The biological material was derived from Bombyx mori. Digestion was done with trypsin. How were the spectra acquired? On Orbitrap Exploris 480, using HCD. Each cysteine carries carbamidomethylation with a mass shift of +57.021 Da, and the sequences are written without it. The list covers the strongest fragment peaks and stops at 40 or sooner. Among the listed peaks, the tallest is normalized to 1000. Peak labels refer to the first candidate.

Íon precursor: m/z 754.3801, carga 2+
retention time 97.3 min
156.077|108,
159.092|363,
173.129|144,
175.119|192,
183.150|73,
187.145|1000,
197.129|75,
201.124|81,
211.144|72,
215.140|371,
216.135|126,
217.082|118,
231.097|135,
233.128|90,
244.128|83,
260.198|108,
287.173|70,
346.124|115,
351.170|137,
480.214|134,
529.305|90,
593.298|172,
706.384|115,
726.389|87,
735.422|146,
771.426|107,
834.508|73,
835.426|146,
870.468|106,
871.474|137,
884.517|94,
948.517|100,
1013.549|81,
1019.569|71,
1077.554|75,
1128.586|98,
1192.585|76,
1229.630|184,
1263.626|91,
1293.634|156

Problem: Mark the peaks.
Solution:
a2	187.145
b2	215.140
y11-CH4SO	1229.630
y5	593.298
y11	1293.634
y7	835.426
y3	351.170
y4	480.214
int(TD)	217.082
int(TDE)	346.124
y6	706.384
y7-CH4SO	771.426
y8	948.517
y10-CH4SO	1128.586
y8-CH4SO	884.517
y9-CH4SO	1013.549
y10	1192.585
b2-H2O	197.129
y9	1077.554
y3-CH4SO	287.173

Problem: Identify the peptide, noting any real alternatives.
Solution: TLTDELEIIEGM[Oxidation]K - firm